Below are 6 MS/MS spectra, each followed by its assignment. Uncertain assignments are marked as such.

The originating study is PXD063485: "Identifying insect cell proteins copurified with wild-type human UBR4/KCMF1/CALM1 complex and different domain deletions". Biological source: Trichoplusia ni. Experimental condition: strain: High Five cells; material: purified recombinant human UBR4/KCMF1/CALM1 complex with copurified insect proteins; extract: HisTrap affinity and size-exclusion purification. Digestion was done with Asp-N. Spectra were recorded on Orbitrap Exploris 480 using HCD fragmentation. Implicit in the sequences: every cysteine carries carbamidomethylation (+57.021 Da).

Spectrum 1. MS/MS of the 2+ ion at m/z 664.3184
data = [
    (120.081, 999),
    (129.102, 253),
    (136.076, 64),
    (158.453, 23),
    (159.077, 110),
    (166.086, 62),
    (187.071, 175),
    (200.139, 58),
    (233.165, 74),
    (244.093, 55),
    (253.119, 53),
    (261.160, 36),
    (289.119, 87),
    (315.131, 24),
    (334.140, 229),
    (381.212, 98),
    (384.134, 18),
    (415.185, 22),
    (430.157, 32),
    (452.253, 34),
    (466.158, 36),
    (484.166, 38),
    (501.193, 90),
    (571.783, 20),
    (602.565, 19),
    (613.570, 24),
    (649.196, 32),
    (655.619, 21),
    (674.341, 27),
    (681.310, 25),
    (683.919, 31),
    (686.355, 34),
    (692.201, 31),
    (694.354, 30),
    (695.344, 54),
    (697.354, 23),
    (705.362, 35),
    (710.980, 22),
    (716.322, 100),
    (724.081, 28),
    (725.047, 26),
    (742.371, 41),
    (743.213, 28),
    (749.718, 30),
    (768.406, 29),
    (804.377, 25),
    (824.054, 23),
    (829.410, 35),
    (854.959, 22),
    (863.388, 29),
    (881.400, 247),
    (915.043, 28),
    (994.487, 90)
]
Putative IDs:
#1 DAFLGEDQAKSF 0.90
Error: +9.8 ppm
Assigned peaks:
y1: 166.086
y2: 253.119
y3: 381.212
y4: 452.253
y6: 695.344
y8: 881.400
y9: 994.487
b2: 187.071
b3: 334.140
y8-H2O: 863.388
a2: 159.077
AK internal: 200.139
FL-CO internal: 233.165
DQ internal: 244.093
FL internal: 261.160
DQA internal: 315.131
LGED internal: 415.185
GEDQ internal: 430.157
imm. F: 120.081

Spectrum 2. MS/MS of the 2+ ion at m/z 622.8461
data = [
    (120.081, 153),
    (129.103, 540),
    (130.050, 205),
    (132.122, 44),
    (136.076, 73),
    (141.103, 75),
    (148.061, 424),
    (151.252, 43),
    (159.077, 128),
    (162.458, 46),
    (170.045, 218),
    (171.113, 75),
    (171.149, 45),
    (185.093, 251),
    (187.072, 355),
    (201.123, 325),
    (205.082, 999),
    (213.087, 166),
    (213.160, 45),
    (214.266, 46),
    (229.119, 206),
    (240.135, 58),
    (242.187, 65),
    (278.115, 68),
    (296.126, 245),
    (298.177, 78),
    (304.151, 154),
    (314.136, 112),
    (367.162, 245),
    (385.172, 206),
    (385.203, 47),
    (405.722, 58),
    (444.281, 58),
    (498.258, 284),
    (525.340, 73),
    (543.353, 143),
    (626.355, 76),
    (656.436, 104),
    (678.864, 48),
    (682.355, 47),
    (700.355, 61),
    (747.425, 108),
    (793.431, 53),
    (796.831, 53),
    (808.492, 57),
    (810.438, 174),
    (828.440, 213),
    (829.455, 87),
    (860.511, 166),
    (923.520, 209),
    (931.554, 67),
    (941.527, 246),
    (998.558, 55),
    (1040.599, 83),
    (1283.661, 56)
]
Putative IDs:
#1 DPTALKTTLVGE 0.90
Error: +9.4 ppm
Assigned peaks:
y1: 148.061
y2: 205.082
y3: 304.151
y7: 747.425
y8: 860.511
y9: 931.554
b2: 213.087
b3: 314.136
b4: 385.172
b5: 498.258
b6: 626.355
b8: 828.440
b9: 941.527
b10: 1040.599
y1-H2O: 130.050
y2-H2O: 187.072
b3-H2O: 296.126
b4-H2O: 367.162
b8-H2O: 810.438
b8-H2O++: 405.722
b9-H2O: 923.520
a2: 185.093
LV internal: 213.160
LK internal: 242.187
LKTT internal: 444.281

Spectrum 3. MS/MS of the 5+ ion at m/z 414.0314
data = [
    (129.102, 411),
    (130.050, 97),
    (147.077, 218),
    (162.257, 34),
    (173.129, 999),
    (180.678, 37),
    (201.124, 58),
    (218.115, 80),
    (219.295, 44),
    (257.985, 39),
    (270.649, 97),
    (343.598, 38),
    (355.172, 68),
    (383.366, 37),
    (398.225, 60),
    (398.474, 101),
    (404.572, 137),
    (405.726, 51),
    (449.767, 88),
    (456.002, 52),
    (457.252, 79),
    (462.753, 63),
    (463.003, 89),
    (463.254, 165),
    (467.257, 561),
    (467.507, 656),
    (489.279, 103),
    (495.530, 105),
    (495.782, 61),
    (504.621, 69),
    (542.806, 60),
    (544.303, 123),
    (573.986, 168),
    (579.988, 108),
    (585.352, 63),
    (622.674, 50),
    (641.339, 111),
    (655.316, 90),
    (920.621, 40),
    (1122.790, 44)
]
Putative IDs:
#1 SLGARATKGGAKGGAKDGKHAQ 0.90
Error: +3.2 ppm
Assigned peaks:
y1: 147.077
y2: 218.115
y3: 355.172
y5++: 270.649
y6: 655.316
y14++: 641.339
y18+++: 579.988
y20+++: 622.674
b2: 201.124
y1-NH3: 130.050
a2: 173.129

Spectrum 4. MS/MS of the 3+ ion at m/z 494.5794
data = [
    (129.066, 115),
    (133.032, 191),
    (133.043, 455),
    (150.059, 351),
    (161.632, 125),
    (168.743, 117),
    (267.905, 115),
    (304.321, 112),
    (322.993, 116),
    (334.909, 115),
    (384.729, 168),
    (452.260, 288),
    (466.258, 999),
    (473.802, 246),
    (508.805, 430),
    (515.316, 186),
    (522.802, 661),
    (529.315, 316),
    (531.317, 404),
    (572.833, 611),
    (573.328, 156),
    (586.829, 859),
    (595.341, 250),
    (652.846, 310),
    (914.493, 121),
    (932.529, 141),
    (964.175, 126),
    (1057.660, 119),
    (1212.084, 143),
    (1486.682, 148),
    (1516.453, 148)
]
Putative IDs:
#1 DQRRVLYLQCM 0.90
Error: -7.8 ppm
Assigned peaks:
y1: 150.059
b6++: 384.729
b7++: 466.258
b8++: 522.802
b9++: 586.829
b7-NH3: 914.493
imm. C(cam): 133.043

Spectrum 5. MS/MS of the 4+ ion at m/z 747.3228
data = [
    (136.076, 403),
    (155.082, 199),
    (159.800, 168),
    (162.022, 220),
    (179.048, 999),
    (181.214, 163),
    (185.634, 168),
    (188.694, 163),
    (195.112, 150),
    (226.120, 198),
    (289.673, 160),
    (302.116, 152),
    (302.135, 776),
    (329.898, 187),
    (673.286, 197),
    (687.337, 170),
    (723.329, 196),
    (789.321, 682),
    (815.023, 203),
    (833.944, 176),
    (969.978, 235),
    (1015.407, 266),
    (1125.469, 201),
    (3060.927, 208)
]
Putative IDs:
#1 DRCELDPESKDVVCECKEGYAGPLC 0.60
Assigned peaks:
y1: 179.048
b6: 789.321
b8: 1015.407
b11++: 673.286
b18++: 1125.469
GP internal: 155.082
AGP internal: 226.120
imm. Y: 136.076

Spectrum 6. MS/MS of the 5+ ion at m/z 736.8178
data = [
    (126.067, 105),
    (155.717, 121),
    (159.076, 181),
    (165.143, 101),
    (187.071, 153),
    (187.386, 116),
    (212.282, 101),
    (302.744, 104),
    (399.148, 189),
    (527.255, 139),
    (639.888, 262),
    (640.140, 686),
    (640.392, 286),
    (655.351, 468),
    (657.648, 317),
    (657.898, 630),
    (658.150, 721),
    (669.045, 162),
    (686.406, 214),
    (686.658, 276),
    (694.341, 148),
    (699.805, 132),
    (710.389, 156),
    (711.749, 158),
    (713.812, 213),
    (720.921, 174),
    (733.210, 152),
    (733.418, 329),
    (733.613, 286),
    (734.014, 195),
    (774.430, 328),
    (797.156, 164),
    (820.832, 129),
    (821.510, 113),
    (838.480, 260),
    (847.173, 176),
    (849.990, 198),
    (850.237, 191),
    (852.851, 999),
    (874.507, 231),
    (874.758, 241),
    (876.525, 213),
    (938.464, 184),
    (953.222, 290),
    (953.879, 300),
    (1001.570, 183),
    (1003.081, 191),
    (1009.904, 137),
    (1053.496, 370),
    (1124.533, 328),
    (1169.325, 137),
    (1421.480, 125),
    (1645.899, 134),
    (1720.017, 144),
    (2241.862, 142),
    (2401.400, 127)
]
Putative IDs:
#1 DAVARAAPADDAPAKKKLSKKKLARQKEKMMRE 0.90
Error: +0.7 ppm
Assigned peaks:
y5: 694.341
y11++: 710.389
y12++: 774.430
y13++: 838.480
y21+++: 852.851
y22+++: 876.525
y32^5: 713.812
b2: 187.071
b7: 655.351
b10: 938.464
b11: 1053.496
b11++: 527.255
b12: 1124.533
b20++: 1003.081
b20+++: 669.045
b21+++: 711.749
b27+++: 953.222
a2: 159.076
parent-H2O^5: 733.210
parent-NH3^5: 733.418
PADD internal: 399.148
parent-NH3^5 isotope: 733.613